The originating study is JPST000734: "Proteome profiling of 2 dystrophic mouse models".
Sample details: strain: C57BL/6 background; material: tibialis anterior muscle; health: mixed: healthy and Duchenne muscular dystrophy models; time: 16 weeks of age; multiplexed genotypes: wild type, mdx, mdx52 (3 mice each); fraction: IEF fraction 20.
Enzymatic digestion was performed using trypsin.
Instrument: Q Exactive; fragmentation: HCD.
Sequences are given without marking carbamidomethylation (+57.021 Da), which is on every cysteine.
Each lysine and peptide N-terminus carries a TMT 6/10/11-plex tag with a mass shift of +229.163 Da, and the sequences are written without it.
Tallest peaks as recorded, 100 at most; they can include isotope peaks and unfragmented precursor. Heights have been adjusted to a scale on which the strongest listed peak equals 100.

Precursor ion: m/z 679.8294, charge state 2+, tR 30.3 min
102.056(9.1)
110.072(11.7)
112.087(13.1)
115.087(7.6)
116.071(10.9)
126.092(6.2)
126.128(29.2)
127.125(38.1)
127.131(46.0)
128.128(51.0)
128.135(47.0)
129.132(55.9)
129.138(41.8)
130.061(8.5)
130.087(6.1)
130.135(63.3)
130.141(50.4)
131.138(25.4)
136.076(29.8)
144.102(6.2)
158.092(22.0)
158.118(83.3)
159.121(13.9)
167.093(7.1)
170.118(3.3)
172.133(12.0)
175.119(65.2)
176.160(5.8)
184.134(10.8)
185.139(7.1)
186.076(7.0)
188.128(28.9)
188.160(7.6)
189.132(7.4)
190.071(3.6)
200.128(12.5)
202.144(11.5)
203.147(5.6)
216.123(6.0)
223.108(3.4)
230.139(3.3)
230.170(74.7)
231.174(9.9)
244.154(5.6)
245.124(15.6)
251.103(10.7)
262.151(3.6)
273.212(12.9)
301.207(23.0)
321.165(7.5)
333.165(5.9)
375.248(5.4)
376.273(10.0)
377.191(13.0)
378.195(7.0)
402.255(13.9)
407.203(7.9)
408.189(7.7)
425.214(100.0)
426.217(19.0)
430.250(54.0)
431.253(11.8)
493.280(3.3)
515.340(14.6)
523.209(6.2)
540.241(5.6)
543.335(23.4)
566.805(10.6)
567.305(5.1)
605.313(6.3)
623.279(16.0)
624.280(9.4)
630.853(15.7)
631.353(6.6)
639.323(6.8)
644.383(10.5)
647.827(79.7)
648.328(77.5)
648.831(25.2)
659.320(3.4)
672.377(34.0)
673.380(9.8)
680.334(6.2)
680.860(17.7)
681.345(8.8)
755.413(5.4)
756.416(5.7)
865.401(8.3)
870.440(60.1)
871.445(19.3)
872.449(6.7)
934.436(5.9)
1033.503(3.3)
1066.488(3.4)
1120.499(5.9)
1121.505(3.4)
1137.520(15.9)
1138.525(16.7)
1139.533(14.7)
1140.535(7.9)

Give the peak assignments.
y1 175.119, y2 262.151, y3 425.214, y4 540.241, b1 301.207, b2 430.250, b3 543.335, b4 672.377, b6 934.436, y1-17 158.092, y2-17 245.124, y3-18 407.203, y3-17 408.189, y5-64 623.279, y7-64 865.401, b5-64 755.413, b6-64 870.440, b7-64 1033.503, a1 273.212, a2 402.255, a3 515.340, a4 644.383, p-64^2 647.827, imm E 102.056, imm R-17 112.087, imm Y 136.076, whole tag 230.170, reporter ion 126.128, reporter ion 127.125, reporter ion 127.131, reporter ion 128.128, reporter ion 128.135, reporter ion 129.132, reporter ion 129.138, reporter ion 130.135, reporter ion 130.141, reporter ion 131.138, whole tag+i 231.174, y3+i 426.217, b2+i 431.253, y5-64+i 624.280, p-64^2+i 648.328, p-64^2+2i 648.831, b4+i 673.380, b6-64+i 871.445, b6-64+2i 872.449

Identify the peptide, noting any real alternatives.
AEIEM(+15.99)DYSR
Probability correct: 0.99

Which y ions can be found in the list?
y1, y2, y3 and y4.

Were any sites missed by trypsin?
No missed sites.

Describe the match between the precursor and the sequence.
A theoretical m/z of 679.8266 puts the error at +4.1 ppm.

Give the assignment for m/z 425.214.
Peak at m/z 425.214, assigned y3: the last 3 residues (YSR), charge 1+.